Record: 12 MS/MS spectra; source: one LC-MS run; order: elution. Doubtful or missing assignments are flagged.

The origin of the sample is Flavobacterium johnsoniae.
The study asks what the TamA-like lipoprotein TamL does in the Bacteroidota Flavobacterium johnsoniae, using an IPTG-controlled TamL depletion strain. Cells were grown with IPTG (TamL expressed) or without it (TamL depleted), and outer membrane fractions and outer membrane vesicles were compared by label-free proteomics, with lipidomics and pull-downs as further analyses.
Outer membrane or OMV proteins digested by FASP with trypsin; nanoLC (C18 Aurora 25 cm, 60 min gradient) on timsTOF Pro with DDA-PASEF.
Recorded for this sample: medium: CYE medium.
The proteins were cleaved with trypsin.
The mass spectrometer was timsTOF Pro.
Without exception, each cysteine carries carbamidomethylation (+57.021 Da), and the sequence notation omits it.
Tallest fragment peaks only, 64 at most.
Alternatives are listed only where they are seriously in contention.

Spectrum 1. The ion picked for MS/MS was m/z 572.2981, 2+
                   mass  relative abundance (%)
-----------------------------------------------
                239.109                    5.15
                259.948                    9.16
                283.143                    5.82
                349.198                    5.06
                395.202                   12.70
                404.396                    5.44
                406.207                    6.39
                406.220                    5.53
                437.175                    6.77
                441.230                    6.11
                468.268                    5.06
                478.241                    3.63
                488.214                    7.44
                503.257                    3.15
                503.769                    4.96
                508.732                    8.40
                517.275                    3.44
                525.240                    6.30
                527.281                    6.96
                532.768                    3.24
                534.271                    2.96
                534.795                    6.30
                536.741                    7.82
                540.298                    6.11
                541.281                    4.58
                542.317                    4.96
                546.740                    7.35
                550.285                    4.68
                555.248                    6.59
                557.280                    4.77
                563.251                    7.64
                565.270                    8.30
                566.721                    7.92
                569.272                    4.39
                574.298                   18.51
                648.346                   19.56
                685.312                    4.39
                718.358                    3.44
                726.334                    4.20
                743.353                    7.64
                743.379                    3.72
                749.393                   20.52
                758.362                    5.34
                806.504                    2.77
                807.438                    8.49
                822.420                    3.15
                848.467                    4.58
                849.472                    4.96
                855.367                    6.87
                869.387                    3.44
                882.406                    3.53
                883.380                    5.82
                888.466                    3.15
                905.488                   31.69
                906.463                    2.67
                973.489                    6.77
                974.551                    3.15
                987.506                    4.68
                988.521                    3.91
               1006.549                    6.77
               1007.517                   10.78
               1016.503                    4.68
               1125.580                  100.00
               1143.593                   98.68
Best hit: HTGVTPQTFR
Probability correct: 99%
Monoisotopic mass: 1142.5833 Da
Bond coverage: 6 of 9
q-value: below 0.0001
Taxon: Flavobacterium johnsoniae
Annotated peaks: y5 (648.35), y6 (749.39), y7 (848.47), y8 (905.49), y9 (1006.55), y9 2+ (503.77), b4 (395.20), b8 (822.42), y3-NH3 (406.21), y4-NH3 (534.27), y8-NH3 (888.47), y9-H2O (988.52), b5-H2O (478.24), p (1143.59), y7 isotope (849.47)

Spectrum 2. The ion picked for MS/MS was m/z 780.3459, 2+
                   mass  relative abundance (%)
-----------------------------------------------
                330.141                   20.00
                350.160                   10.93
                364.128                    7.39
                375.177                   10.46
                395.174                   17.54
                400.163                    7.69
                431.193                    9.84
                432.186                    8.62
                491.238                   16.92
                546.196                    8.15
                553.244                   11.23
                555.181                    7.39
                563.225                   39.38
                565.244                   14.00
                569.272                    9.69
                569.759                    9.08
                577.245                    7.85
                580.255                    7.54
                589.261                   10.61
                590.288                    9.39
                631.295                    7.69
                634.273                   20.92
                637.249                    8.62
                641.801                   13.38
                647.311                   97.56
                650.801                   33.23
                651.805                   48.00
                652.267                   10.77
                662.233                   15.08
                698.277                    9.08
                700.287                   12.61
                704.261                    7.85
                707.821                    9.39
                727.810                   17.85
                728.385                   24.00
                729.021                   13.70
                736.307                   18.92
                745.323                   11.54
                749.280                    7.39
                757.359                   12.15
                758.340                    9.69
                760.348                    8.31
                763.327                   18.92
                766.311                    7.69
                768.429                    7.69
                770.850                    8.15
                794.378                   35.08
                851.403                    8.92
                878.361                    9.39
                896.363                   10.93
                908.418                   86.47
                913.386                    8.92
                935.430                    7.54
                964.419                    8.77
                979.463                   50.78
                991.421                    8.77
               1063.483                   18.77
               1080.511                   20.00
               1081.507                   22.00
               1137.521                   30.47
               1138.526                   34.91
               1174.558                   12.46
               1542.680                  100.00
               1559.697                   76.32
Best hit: AGMYGTANFGSNNQK
Probability correct: 99%
Monoisotopic mass: 1558.6834 Da
Bond coverage: 8 of 14
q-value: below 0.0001
Taxon: Flavobacterium johnsoniae
Annotated peaks: y5 (590.29), y6 (647.31), y7 (794.38), y8 (908.42), y9 (979.46), y10 (1080.51), y11 (1137.52), y11 2+ (569.27), y12 2+ (650.80), b7 (652.27), b8 (766.31), b9 (913.39), y10-NH3 (1063.48), y12-H2O 2+ (641.80), y14-NH3 2+ (736.31), b6-H2O (563.23), b7-H2O (634.27), b8-NH3 (749.28), b9-NH3 (896.36), p (1559.70), y10 isotope (1081.51), y11 isotope (1138.53)

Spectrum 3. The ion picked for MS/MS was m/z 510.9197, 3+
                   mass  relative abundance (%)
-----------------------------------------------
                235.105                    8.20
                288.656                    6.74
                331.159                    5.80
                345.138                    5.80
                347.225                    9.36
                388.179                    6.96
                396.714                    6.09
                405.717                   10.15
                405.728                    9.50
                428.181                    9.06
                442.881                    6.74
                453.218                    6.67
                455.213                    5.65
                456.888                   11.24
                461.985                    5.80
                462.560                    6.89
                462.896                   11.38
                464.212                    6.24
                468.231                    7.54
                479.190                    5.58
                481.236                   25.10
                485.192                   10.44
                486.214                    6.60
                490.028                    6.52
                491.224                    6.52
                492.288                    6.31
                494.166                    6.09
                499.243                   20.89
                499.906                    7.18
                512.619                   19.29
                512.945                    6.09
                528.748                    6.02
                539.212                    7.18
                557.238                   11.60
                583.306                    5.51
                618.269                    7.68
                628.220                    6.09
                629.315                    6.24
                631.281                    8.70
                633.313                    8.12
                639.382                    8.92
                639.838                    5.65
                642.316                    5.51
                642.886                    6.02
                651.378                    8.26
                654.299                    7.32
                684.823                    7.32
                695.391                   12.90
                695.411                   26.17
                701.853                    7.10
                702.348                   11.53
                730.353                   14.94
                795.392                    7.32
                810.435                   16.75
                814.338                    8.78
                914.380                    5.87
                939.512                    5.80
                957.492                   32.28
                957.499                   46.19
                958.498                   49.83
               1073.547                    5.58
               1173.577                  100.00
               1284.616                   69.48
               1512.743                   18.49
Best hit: AGTQTDFDGKYSIK
Probability correct: 99%
Monoisotopic mass: 1529.7362 Da
Bond coverage: 7 of 13
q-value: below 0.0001
Taxon: Flavobacterium johnsoniae
Annotated peaks: y3 (347.23), y6 (695.41), y7 (810.44), y7 2+ (405.72), y8 (957.50), y10 (1173.58), y12 2+ (701.85), y12 3+ (468.23), y13 2+ (730.35), y4-H2O (492.29), y7-H2O 2+ (396.71), y8-H2O (939.51), y11-NH3 (1284.62), y11-H2O 2+ (642.32), int(TQT) (331.16), int(QTD) (345.14), int(GTQT) (388.18), int(DGKY) (464.21), y8 isotope (958.50)

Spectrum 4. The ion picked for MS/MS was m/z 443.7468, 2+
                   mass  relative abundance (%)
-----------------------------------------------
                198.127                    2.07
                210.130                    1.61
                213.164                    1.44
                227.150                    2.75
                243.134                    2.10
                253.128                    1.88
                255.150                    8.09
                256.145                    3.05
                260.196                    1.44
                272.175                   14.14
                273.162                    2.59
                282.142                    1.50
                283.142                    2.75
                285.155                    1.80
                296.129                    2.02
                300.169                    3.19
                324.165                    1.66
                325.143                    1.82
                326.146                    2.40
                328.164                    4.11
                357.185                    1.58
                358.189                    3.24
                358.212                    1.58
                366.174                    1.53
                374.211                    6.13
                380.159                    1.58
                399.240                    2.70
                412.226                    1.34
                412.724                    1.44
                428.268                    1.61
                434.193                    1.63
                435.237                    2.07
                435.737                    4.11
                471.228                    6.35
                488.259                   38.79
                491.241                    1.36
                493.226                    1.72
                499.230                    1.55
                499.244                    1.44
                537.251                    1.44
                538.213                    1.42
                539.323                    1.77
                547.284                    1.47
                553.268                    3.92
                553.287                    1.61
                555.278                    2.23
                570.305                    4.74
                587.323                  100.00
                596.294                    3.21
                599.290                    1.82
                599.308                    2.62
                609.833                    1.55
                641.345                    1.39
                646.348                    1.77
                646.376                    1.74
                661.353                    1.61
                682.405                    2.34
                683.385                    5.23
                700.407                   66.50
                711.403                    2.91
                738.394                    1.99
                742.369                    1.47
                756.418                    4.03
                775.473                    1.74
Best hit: WLVNGAAR
Probability correct: 99%
Monoisotopic mass: 885.4821 Da
Bond coverage: 6 of 7
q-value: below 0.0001
Annotated peaks: y4 (374.21), y5 (488.26), y6 (587.32), y7 (700.41), b2 (300.17), b3 (399.24), b5 (570.31), b6 (641.35), y4-NH3 (357.19), y5-NH3 (471.23), y7-NH3 (683.39), b5-NH3 (553.27), a2 (272.18), p-NH3 2+ (435.24)

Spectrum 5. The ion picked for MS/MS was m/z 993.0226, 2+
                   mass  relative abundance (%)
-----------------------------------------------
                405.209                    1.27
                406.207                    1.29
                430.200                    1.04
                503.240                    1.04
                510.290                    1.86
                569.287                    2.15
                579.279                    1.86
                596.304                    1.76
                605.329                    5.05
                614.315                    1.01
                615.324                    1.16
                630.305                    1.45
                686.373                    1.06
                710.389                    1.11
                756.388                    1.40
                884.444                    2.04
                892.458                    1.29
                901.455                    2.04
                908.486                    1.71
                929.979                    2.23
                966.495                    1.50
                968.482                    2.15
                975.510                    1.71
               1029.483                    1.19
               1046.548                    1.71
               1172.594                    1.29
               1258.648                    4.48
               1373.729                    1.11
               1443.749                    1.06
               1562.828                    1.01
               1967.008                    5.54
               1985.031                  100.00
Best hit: AIEQTAISQSHTLSINSGK
Probability correct: 60%
Other contenders: something unlisted, 40%
Annotated peaks: y4 (405.21), y6 (605.33), y12 (1258.65), y13 2+ (686.37), b6 (614.32), y17-NH3 2+ (892.46), b6-H2O (596.30), b7-NH3 (710.39), b15-H2O (1562.83), p (1985.03)

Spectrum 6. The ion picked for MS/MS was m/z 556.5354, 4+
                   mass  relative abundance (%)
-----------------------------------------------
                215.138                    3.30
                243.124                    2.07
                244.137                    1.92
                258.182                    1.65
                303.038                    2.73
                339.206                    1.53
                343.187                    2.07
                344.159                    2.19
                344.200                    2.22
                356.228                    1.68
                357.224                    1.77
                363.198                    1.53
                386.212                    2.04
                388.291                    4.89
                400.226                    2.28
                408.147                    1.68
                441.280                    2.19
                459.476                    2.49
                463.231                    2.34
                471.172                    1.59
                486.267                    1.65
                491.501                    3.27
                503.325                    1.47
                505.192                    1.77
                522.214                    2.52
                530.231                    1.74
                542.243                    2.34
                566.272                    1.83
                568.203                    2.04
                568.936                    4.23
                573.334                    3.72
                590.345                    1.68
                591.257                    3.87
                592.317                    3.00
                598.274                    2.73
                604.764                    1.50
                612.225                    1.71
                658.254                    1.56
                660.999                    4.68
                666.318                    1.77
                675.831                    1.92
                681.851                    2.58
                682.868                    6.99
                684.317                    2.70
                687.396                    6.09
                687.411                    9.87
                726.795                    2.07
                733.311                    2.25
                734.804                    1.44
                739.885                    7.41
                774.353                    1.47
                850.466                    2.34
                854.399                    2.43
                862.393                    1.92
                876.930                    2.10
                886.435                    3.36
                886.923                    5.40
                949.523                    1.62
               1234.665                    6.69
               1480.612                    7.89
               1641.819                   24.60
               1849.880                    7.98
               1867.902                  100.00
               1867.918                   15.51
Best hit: EILPEYDEERVYPSDIKK
Probability correct: 99%
Monoisotopic mass: 2222.1107 Da
Bond coverage: 11 of 17
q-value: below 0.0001
Annotated peaks: y3 (388.29), y4 (503.33), y5 (590.35), y6 (687.41), y6 2+ (344.20), y7 (850.47), y8 (949.52), y10 (1234.67), y12 2+ (739.89), y13 (1641.82), y15 (1867.90), y16 3+ (661.00), y2-NH3 (258.18), y5-NH3 (573.33), y14-H2O 2+ (876.93), y15-H2O (1849.88), a2 (215.14), int(PEYD) (505.19)

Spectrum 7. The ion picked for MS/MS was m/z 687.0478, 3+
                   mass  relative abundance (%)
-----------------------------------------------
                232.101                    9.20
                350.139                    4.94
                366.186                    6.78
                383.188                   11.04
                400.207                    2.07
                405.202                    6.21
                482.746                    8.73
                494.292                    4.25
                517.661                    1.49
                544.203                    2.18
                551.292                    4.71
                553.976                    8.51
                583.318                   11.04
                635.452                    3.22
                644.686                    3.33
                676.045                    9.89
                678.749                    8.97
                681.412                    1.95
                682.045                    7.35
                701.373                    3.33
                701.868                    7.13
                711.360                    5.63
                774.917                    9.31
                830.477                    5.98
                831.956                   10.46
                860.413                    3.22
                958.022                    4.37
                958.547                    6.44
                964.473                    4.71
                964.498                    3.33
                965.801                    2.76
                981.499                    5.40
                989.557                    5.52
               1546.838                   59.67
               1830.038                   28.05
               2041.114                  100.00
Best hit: QTGILPNSELRKNNFSLK
Probability correct: 60%
Other contenders: something unlisted, 40%
Annotated peaks: y4 (494.29), y13 (1546.84), y14 2+ (830.48), y16 (1830.04), y8-NH3 (989.56), b4-NH3 (383.19), b14-NH3 2+ (774.92)

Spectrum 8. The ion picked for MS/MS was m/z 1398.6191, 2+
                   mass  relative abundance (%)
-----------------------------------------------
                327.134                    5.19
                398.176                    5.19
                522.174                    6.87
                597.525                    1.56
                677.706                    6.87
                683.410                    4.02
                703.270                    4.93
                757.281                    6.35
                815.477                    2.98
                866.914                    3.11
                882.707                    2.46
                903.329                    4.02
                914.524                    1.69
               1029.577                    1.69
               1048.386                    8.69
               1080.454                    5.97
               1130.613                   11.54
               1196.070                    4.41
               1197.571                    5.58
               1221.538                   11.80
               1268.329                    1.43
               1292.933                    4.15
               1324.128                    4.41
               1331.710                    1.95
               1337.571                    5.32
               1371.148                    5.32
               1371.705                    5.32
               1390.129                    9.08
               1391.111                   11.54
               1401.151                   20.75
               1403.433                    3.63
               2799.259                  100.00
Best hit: SFYYDNEESTDDTVTDVNQIAIEK
Probability correct: 90%
Monoisotopic mass: 2795.2297 Da
Bond coverage: 6 of 23
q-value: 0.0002
Taxon: Flavobacterium johnsoniae
Annotated peaks: y7 (815.48), y8 (914.52), y9 (1029.58), y10 (1130.61), b3 (398.18), b8 (1048.39), y6-H2O (683.41), p-NH3 2+ (1390.13)

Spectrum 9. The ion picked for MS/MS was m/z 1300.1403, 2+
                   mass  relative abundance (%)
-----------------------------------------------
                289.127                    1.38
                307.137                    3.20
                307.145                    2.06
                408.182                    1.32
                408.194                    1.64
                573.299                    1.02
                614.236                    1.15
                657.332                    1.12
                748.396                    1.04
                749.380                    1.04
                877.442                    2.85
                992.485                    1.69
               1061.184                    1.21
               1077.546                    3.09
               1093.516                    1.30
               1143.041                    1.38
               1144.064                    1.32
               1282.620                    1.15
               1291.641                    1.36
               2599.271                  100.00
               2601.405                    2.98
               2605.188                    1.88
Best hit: VSQYLGTGWTSETLAQENLITCK
Probability correct: 90%
Monoisotopic mass: 2598.2636 Da
Bond coverage: 8 of 22
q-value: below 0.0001
Taxon: Flavobacterium johnsoniae
Annotated peaks: y2 (307.15), y3 (408.19), y6 (748.40), y7 (877.44), y20 2+ (1143.04), b7 (749.38), b9 (992.49), b10 (1093.52), b5-H2O (573.30), p-NH3 2+ (1291.64), p (2599.27)

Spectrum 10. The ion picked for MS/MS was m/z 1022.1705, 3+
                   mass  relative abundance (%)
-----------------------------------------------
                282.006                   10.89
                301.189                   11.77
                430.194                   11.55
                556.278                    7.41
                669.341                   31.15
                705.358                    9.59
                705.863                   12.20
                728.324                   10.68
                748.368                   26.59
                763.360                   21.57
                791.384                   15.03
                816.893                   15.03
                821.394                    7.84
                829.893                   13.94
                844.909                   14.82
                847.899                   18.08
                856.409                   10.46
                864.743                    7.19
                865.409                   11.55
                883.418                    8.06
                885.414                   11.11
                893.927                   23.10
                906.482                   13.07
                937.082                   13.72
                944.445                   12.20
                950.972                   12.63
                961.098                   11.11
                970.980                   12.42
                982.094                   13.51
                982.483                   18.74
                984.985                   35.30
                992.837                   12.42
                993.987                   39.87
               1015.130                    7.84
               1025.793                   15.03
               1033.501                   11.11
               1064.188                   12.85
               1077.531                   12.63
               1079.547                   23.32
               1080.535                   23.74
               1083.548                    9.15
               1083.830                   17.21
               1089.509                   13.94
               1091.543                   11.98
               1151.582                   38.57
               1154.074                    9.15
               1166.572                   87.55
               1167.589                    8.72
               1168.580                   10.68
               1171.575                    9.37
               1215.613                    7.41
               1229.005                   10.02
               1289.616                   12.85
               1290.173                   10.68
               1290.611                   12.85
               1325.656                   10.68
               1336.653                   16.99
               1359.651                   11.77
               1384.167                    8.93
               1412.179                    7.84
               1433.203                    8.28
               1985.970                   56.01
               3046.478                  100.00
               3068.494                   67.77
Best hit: VTVDANYNFNDKLYAGLSPVTFTSADNK
Probability correct: 90%
Monoisotopic mass: 3063.4825 Da
Bond coverage: 9 of 27
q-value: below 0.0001
Taxon: Flavobacterium johnsoniae
Annotated peaks: y8 (883.42), y9 (982.48), y10 (1079.55), y11 (1166.57), y13 (1336.65), y17 2+ (906.48), y21 2+ (1151.58), y24 2+ (1325.66), b7 (763.36), b18 (1985.97), b20 2+ (1091.54), b22 2+ (1215.61), y4-NH3 (430.19), y8-H2O (865.41), b15-NH3 2+ (856.41), b18-NH3 2+ (984.99), b19-NH3 2+ (1033.50)

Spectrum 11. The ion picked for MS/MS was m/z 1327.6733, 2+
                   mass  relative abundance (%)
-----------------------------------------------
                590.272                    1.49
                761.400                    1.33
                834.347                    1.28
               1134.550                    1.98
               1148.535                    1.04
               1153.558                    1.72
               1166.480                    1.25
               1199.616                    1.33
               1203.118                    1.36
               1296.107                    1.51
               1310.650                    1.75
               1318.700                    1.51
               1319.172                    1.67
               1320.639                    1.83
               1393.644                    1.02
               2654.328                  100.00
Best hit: QQGYLNYLQGIMLSQTNINQAEK
Probability correct: 60%
Other contenders: something unlisted, 40%
Annotated peaks: y21 2+ (1199.62), b10-NH3 (1148.54), p-NH3 2+ (1319.17), p (2654.33)

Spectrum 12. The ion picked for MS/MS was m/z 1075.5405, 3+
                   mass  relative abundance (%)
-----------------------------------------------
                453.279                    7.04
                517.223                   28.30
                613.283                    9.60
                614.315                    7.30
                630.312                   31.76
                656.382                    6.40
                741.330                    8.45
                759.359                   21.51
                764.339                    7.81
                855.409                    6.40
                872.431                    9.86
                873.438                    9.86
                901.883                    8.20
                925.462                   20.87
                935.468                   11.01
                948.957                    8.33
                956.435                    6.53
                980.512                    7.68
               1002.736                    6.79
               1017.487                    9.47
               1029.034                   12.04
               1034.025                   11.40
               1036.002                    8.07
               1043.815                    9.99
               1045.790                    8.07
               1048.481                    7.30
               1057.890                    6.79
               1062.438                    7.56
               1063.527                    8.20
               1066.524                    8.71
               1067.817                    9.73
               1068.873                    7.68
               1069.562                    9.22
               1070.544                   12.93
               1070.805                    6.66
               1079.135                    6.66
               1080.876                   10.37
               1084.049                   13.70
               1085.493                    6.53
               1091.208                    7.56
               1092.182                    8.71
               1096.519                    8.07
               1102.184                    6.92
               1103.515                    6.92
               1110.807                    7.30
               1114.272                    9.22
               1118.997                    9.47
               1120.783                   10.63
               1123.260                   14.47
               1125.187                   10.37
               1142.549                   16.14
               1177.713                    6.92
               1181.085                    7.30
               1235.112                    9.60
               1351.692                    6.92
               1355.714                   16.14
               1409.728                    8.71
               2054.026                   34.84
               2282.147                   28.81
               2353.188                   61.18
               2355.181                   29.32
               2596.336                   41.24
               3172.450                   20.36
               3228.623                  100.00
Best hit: ADTTQIEIADLPIQMEGTDYLIHPVGDLR
Probability correct: 90%
Monoisotopic mass: 3223.6071 Da
Bond coverage: 8 of 28
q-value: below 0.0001
Taxon: Flavobacterium johnsoniae
Annotated peaks: y6 (656.38), y18 (2054.03), y19 2+ (1084.05), y20 (2282.15), y21 (2353.19), b5 (517.22), b6 (630.31), b7 (759.36), b8 (872.43), y25-H2O 2+ (1409.73), b6-NH3 (613.28), b7-H2O (741.33), b8-NH3 (855.41), b9-H2O (925.46), b8 isotope (873.44)